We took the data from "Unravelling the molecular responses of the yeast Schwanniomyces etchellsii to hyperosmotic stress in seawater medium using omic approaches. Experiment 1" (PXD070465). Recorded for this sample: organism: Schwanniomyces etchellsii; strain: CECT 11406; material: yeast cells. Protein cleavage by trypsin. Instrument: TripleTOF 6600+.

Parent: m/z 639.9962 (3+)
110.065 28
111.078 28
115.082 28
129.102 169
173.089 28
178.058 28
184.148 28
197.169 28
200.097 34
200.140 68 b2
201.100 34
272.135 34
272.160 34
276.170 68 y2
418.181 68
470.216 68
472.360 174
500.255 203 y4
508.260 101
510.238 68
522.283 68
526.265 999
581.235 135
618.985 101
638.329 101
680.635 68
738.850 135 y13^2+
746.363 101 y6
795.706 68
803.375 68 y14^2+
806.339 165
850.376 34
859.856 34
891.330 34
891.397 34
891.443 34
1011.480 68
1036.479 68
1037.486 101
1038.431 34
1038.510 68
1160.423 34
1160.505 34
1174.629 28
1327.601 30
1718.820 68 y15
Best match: AKIEKEGSDLTM[Oxidation]VSHTR, high
Formula: C79H136N24O29S; Theoretical neutral mass: 1916.9626 Da; Error: +2.2 ppm; Matched intensity: 18%; Bonds covered: 6 of 16; Observed mass: 1916.967 Da; Residues the ladder does not order: A1-K2, K5-T11, M12-V13, S14-H15, T16-R17